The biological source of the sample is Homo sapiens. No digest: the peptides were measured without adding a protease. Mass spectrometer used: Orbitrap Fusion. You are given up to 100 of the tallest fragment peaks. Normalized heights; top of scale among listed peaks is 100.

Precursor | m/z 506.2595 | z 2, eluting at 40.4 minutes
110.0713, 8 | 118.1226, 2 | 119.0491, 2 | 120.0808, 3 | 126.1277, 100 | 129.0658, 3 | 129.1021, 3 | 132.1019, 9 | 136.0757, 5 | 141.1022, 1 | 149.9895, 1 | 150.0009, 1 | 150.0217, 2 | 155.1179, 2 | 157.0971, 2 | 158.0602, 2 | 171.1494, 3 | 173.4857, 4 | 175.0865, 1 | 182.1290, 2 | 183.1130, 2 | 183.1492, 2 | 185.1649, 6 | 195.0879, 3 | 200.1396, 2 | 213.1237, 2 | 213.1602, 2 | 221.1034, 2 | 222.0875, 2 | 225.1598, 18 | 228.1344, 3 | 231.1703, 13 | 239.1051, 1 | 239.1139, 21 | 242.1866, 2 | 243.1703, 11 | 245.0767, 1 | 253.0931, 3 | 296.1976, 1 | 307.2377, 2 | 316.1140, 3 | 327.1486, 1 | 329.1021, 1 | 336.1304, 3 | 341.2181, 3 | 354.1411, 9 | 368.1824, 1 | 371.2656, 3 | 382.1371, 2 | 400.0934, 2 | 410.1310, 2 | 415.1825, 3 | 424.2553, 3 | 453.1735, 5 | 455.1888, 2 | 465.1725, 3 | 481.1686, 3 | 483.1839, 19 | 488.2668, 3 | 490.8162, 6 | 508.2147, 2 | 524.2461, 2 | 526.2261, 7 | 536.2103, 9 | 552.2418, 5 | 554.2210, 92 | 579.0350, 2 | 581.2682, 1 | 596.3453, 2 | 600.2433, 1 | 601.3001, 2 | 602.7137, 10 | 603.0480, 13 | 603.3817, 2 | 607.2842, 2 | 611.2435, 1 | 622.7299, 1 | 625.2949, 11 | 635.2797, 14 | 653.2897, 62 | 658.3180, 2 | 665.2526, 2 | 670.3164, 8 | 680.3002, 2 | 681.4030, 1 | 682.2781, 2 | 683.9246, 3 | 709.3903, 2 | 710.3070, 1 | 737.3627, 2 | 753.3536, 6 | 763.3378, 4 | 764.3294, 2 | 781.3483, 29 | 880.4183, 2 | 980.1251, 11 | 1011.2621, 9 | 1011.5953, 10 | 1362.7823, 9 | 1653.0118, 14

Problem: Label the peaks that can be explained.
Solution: immonium H at 110.0713 | y(1) at 132.1019 | internal VQ-CO at 200.1396 | y(2)-H2O at 213.1602 | b(2)-H2O at 221.1034 | internal VQ at 228.1344 | y(2) at 231.1703 | b(2) at 239.1139 | internal DE at 245.0767 | internal HD at 253.0931 | internal DEA at 316.1140 | b(6)^2 at 327.1486 | b(3)-H2O at 336.1304 | y(3)-H2O at 341.2181 | b(3) at 354.1411 | internal HDE at 382.1371 | internal DEAV at 415.1825 | internal HDEA at 453.1735 | a(4) at 455.1888 | b(4)-H2O at 465.1725 | b(4) at 483.1839 | a(5) at 526.2261 | b(5)-H2O at 536.2103 | b(5) at 554.2210 | a(6) at 625.2949 | b(6)-H2O at 635.2797 | b(6) at 653.2897 | a(7) at 753.3536 | b(7)-H2O at 763.3378 | b(7) at 781.3483 | b(8) at 880.4183

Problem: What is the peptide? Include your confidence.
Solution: THDEAVQVL
Posterior probability: 99%

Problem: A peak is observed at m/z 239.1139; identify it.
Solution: The peak at m/z 239.1139 belongs to b(2), i.e. the first 2 residues (TH), charge 1+.